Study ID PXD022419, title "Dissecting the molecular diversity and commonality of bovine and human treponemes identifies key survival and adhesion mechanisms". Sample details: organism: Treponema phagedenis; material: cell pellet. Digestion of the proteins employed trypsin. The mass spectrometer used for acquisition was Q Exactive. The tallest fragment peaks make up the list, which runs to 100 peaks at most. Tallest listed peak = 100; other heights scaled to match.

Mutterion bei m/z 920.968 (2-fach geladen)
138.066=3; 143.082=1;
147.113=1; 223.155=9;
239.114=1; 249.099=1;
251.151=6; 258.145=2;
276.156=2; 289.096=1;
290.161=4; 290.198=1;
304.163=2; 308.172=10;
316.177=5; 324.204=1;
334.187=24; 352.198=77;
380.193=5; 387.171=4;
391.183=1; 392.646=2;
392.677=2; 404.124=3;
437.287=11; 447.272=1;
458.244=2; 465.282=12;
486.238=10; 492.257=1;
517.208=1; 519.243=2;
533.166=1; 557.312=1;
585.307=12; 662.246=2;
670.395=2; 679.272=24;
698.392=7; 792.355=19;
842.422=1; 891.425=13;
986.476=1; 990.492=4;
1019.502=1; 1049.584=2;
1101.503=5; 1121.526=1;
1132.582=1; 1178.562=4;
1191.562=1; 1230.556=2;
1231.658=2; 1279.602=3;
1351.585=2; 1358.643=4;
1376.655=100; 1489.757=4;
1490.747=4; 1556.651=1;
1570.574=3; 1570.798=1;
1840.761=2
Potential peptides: {"LTHIPTGMVVIC(+57.02)QDEK": "99%"}
PTMs: carbamidomethylation on C12; Cleavages seen: 13 of 15; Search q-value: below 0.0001
Fragment ions:
147.113 y1
276.156 y2
391.183 y3
519.243 y4
679.272 y5
792.355 y6
891.425 y7
990.492 y8
1121.526 y9
1178.562 y10
1279.602 y11
1376.655 y12
352.198 b3
465.282 b4
1049.584 b10
258.145 y2-18
662.246 y5-17
1358.643 y12-18
334.187 b3-18
447.272 b4-18
324.204 a3
437.287 a4
223.155 HI-28 internal
239.114 TH internal
251.151 HI internal
289.096 C(+57.02)Q internal
387.171 PTGM internal
404.124 C(+57.02)QD internal
486.238 PTGMV internal
517.208 IC(+57.02)QD internal
533.166 C(+57.02)QDE internal
585.307 PTGMVV internal